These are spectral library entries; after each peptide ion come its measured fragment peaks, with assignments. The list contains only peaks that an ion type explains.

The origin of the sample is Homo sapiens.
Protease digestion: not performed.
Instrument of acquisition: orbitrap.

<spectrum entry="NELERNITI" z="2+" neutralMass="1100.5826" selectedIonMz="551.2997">
<MZ>858.501 86.097 756.361 244.093 869.447 233.150 841.453 216.098 745.422 132.102 87.056 226.082 215.139 102.055 616.375 477.239 970.493 739.336 378.686 952.490 485.284 513.276 728.366 598.368 357.178 642.324 84.045 243.134</MZ>
<y>100.00 89.40 48.12 44.51 42.55 42.16 31.42 30.88 30.52 29.20 15.78 15.59 15.47 13.31 11.75 11.00 10.47 9.93 9.44 8.55 6.76 6.14 5.94 5.78 5.58 5.37 4.77 4.14</y>
<assignment>"y7" "imm. L/I" "b6" "b2" "b7" "y2" "a7" "a2" "y6" "y1" "a1" "b2-H2O" "y2-H2O" "imm. E" "y5" "b8-NH3²⁺" "b8" "b6-NH3" "b6²⁺" "b8-H2O" "int RNIT" "int LERN" "a6" "y5-H2O" "b3" "b5" "imm. E-H2O" "int EL"</assignment>
</spectrum>
Conf.: 99%

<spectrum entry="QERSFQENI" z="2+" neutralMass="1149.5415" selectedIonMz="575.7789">
<MZ>86.097 905.411 501.717 776.368 887.401 631.284 1019.454 501.224 648.310 759.343 84.045 877.415 132.102 229.118 246.145 566.772 102.055 101.071 758.358 87.056 888.381 241.082 1002.429 510.231 120.081 748.375 258.109</MZ>
<y>100.00 59.22 53.74 46.44 43.09 38.11 30.81 29.25 25.54 24.96 23.52 21.99 21.94 21.58 20.76 19.47 17.66 17.27 16.28 14.37 12.56 11.65 8.77 8.50 7.98 4.66 4.21</y>
<assignment>"imm. L/I" "b7" "b8-NH3²⁺" "b6" "b7-H2O" "b5-NH3" "b8" "b8-H2O²⁺" "b5" "b6-NH3" "imm. E-H2O" "a7" "y1" "y2-NH3" "y2" "precursor-H2O²⁺" "imm. E" "a1" "b6-H2O" "imm. N" "b7-NH3" "b2-NH3" "b8-NH3" "b8²⁺" "imm. F" "a6" "b2"</assignment>
</spectrum>
Conf.: 99%

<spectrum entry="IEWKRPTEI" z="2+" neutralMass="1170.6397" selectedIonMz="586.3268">
<MZ>1171.650 929.520 1058.562 1040.550 86.097 215.139 743.440 243.134 159.092 615.346 713.408 459.244 132.102 102.055 911.508 1022.541 84.081 315.181 456.749 456.256 912.499 471.282 429.211</MZ>
<y>100.00 84.13 43.19 33.13 24.38 18.41 17.64 16.39 11.88 11.87 5.08 4.10 3.19 2.22 2.03 2.02 1.83 1.73 1.70 1.38 1.27 1.05 1.02</y>
<assignment>"precursor" "y7" "y8" "b8" "imm. L/I" "a2" "y6" "b2" "imm. W" "y5" "b5" "y4" "y1" "imm. E" "b7" "b8-H2O" "imm. K-NH3" "int WK" "y7-NH3²⁺" "b7²⁺" "y7-NH3" "int WKR" "b3"</assignment>
</spectrum>
Conf.: 99%